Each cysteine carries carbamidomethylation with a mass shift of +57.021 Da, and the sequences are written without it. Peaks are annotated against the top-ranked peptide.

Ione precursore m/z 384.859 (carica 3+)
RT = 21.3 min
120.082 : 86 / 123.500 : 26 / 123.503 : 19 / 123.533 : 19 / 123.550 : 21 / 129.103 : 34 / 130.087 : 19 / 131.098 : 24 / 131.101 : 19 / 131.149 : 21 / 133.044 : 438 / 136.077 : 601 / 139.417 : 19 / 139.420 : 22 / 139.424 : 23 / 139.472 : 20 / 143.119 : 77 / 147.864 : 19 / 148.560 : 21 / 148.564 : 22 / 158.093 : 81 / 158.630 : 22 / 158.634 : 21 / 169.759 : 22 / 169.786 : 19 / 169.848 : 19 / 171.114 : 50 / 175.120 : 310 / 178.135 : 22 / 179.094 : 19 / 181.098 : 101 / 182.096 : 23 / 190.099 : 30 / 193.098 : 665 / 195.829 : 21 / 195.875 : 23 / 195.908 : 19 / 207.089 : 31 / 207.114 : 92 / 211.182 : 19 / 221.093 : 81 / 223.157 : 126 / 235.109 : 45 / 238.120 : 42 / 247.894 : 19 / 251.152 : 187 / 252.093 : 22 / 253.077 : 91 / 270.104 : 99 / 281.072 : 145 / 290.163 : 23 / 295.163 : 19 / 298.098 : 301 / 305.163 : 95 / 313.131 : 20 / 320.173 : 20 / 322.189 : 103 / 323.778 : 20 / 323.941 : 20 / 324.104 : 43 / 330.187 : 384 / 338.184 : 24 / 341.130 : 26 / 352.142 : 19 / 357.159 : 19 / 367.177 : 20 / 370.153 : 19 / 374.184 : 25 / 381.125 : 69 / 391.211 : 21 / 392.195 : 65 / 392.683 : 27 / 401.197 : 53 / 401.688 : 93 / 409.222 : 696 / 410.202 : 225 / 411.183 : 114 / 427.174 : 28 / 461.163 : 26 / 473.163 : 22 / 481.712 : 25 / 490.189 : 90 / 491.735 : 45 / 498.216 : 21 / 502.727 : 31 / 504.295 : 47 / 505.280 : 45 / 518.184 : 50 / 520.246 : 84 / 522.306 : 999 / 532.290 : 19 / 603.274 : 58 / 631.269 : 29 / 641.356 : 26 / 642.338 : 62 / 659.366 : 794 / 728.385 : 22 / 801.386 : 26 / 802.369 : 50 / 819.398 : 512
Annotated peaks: y4 = 522.31, y5 = 659.37, y3 = 409.22, int. GY-CO = 193.10, imm. Y = 136.08, y6 = 819.40, imm. C(cam) = 133.04, y5++ = 330.19, y1 = 175.12, int. CH = 298.10, y6++ = 410.20, int. HL = 251.15, int. HL-CO = 223.16, int. CHL = 411.18, y2 = 322.19, int. CH-CO = 270.10, y2-NH3 = 305.16, y6-NH3++ = 401.69, int. SF-CO = 207.11, imm. F = 120.08, y8++ = 520.25, y1-NH3 = 158.09, int. GY = 221.09, a2 = 143.12, int. GYC = 381.13, y3-NH3 = 392.20, y5-NH3 = 642.34, a5 = 603.27, y6-H2O++ = 401.20, b2 = 171.11, y6-NH3 = 802.37, int. GYCH = 518.18, y4-H2O = 504.30, y4-NH3 = 505.28, y7++ = 491.74, int. SF = 235.11, int. YC = 324.10, b5 = 631.27, int. YCH = 461.16, y6-H2O = 801.39, y5-H2O = 641.36, int. HLS = 338.18, y3-H2O = 391.21, int. CHLS = 498.22, int. HLS-H2O = 320.17
Interpretation: LGYCHLSFR
ID confidence: 0.99
Could also be: none
Elemental formula: C52H77N15O13S
Calculated mass: 1151.5546 Da
Share of listed intensity explained: 84%
Cleavages seen: 8 of 8
From protein: Dissimilatory sulfite reductase (Desulfoviridin), alpha and beta subunits (asrC, Q1Q5M8)
Location: 58-66
Taxon: Kuenenia stuttgartiensis
Precursor neutral mass: 1151.555 Da
Order taken from the database: none

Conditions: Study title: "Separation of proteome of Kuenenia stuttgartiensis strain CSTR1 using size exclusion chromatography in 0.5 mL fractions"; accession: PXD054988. Sample: Candidatus Kuenenia stuttgartensis. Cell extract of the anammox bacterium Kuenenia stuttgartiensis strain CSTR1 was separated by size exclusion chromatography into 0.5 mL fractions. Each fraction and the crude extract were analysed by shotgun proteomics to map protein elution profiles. Protease: trypsin. The instrument in this experiment was Orbitrap Fusion; ions were fragmented by HCD.